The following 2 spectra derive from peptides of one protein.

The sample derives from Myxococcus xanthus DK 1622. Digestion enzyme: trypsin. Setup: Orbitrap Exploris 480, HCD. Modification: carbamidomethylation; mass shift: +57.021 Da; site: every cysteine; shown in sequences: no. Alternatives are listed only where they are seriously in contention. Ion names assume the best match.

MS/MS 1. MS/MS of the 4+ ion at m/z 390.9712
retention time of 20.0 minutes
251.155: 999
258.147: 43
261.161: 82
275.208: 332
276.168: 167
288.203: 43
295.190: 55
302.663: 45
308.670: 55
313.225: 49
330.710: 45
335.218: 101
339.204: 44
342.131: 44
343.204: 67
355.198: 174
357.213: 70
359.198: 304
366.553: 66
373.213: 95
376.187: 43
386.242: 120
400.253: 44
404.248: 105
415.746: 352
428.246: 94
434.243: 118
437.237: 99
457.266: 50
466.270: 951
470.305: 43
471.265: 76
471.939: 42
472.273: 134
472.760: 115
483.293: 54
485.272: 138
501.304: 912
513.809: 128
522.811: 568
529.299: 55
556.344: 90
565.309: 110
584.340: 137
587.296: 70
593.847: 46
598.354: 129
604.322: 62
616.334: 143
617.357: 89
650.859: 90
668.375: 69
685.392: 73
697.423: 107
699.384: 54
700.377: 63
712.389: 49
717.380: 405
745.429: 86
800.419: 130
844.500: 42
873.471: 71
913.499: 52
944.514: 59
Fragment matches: 275.208 y(2) | 404.248 y(3) | 501.304 y(4) | 251.155 y(4)++ | 616.334 y(5) | 308.670 y(5)++ | 717.380 y(6) | 359.198 y(6)++ | 873.471 y(8) | 437.237 y(8)++ | 944.514 y(9) | 472.760 y(9)++ | 529.299 y(10)++ | 650.859 y(12)++ | 434.243 y(12)+++ | 471.939 y(13)+++ | 261.161 b(2) | 376.187 b(3) | 617.357 b(5) | 745.429 b(7) | 373.213 b(7)++ | 844.500 b(8) | 386.242 y(3)-H2O | 483.293 y(4)-H2O | 584.340 y(11)-H2O++ | 258.147 EK internal | 313.225 KLA internal | 342.131 DPE internal | 355.198 PEK internal | 357.213 LDK internal
Ranking:
1. FLDKLAGVTDPEKK - 99%

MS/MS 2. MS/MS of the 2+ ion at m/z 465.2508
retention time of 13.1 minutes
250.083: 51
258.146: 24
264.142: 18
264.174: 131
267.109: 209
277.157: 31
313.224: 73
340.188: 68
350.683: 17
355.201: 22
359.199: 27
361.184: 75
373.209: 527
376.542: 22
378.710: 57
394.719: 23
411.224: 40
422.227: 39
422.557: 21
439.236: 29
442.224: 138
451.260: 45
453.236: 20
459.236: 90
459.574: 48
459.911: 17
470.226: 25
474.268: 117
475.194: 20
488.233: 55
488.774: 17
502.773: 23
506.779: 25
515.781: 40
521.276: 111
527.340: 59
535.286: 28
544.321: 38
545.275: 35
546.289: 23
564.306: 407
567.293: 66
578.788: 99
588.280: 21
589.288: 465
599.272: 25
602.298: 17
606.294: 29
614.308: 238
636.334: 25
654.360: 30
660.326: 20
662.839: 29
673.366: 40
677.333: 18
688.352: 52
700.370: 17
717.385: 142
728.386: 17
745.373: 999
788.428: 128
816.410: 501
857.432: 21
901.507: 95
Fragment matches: 373.209 y(3) | 488.233 y(4) | 589.288 y(5) | 688.352 y(6) | 745.373 y(7) | 816.410 y(8) | 258.146 y(2)-H2O | 355.201 y(3)-H2O | 470.226 y(4)-H2O | 636.334 b(7)-H2O
Ranking:
1. LAGVTDPEK - 99%
Further peaks fit a co-eluting peptide: EHPEIAKDIEGR/3 at m/z 465.24, with 267.109 b(2) | 361.184 y(3) | 474.268 y(4) | 717.385 y(6) | 788.428 y(7) | 901.507 y(8)

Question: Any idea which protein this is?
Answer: GMP synthase [glutamine-hydrolyzing] (guaA, Q1D5W6).

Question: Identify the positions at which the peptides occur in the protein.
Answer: FLDKLAGVTDPEKK (287-300), LAGVTDPEK (291-299).

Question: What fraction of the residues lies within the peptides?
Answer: They account for 14 of the protein's 517 residues (3%).